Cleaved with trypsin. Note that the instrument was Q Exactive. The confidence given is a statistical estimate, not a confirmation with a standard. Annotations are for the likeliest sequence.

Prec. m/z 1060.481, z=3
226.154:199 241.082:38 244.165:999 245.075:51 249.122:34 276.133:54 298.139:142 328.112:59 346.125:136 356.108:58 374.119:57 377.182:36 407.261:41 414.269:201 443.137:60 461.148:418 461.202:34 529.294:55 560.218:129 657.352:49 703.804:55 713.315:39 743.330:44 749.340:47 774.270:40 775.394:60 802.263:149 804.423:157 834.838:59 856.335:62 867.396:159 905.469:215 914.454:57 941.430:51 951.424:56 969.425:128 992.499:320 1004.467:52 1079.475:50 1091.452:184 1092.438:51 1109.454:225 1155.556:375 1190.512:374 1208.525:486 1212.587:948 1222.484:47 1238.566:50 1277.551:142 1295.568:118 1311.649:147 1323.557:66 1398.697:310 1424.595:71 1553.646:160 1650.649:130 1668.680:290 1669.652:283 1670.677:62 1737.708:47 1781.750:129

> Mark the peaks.
244.165 y2 +PK
414.269 y4 +GI
529.294 y5 +D
657.352 y6 +Q
804.423 y7 +F
905.469 y8 +T
992.499 y9 +S
1155.556 y10 +Y
1212.587 y11 +G
1311.649 y12 +V
1398.697 y13 +S
346.125 b3 +ESE
802.263 b7
1109.454 b10 +PPI
1208.525 b11 +V
1295.568 b12 +S
1424.595 b13 +E
1553.646 b14 +E
1668.680 b15 +D
834.838 b15^2+
1781.750 b16 +I
226.154 y2-H2O
328.112 b3-H2O
1091.452 b10-H2O
1190.512 b11-H2O
1277.551 b12-H2O
703.804 b13-H2O^2+
1650.649 b15-H2O
774.270 a7
245.075 ED internal
249.122 TF internal
276.133 FQ internal
356.108 EED-H2O internal
374.119 EED internal
377.182 TFQ internal
407.261 PPIV internal
461.148 SEED internal

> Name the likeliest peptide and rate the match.
ESETCDHPPIVSEEDISVGYSTFQDGIPK [99%]

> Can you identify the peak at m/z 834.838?
Ion b15^2+ is the peak at m/z 834.838: the first 15 residues (ESETCDHPPIVSEED), charge 2+.